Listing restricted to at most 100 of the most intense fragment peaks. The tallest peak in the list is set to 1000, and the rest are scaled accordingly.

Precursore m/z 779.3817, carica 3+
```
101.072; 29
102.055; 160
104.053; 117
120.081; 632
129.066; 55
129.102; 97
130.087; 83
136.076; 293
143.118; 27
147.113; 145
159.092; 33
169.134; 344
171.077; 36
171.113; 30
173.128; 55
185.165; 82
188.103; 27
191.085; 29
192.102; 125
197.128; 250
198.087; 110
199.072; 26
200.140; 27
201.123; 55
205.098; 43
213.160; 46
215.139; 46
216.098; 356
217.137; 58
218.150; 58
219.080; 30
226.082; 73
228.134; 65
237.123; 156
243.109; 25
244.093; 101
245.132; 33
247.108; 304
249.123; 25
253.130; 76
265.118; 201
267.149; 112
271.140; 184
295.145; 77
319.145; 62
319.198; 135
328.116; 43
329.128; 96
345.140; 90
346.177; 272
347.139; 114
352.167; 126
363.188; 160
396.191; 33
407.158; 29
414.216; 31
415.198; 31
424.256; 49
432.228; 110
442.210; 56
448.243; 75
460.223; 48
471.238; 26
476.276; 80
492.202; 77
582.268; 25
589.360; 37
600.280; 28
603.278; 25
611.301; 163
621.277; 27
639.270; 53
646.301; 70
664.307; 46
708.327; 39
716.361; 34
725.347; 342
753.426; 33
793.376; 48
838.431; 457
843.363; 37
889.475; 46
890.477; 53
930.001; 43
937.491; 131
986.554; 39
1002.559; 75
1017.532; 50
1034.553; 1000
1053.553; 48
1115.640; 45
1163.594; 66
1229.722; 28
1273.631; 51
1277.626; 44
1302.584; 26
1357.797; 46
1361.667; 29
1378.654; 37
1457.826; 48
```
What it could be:
1. AGSMIGFFFTNEPVINYETAK (0.99)
PTMs: none
Formula: C108H158N24O32S
Explained intensity: 72%
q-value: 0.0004
Species: Bacillus subtilis
Order not fixed by the main ion series: A1-G2, G6-F7, F8-T10
Peaks accounted for: y1 +K = 147.113 | y2 +A = 218.150 | y3 +T = 319.198 | y4 +E = 448.243 | y5 +Y = 611.301 | y6 +N = 725.347 | y7 +I = 838.431 | y8 +V = 937.491 | y9 +P = 1034.553 | y10 +E = 1163.594 | y11 +N = 1277.626 | b2 +AG = 129.066 | b3 +S = 216.098 | b4 +M = 347.139 | b5 +I = 460.223 | b7 +GF = 664.307 | b12 = 1302.584 | y1-18 = 129.102 | y1-17 = 130.087 | y2-18 = 200.140 | y2-17 = 201.123 | y6-17 = 708.327 | y9-17 = 1017.532 | y12-17 = 1361.667 | b3-18 = 198.087 | b4-18 = 329.128 | b5-18 = 442.210 | b7-18 = 646.301 | b8-18 = 793.376 | a2 = 101.072 | a3 = 188.103 | a4 = 319.145 | a5 = 432.228 | internal IG-28 = 143.118 | internal PV-28 = 169.134 | internal IG = 171.113 | internal VI-28 = 185.165 | internal SM-28 = 191.085 | internal PV = 197.128 | internal GF = 205.098 | internal VI = 213.160 | internal MI-28 = 217.137 | internal SM = 219.080 | internal NE-18 = 226.082 | internal IN = 228.134 | internal NE = 244.093 | internal MI = 245.132 | internal FT = 249.123 | internal FF-28 = 267.149 | internal FF = 295.145 | internal TNE = 345.140 | internal GFF = 352.167 | internal FFT = 396.191 | internal NYE = 407.158 | internal PVIN = 424.256 | internal PVINYE = 716.361 | immonium E = 102.055 | immonium M = 104.053 | immonium F = 120.081 | immonium Y = 136.076

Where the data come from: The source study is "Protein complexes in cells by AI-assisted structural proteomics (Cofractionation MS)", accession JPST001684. Organism: Bacillus subtilis subsp. subtilis str. 168. Sample conditions: strain: 168. The digest was prepared with trypsin. Data were collected on Q Exactive.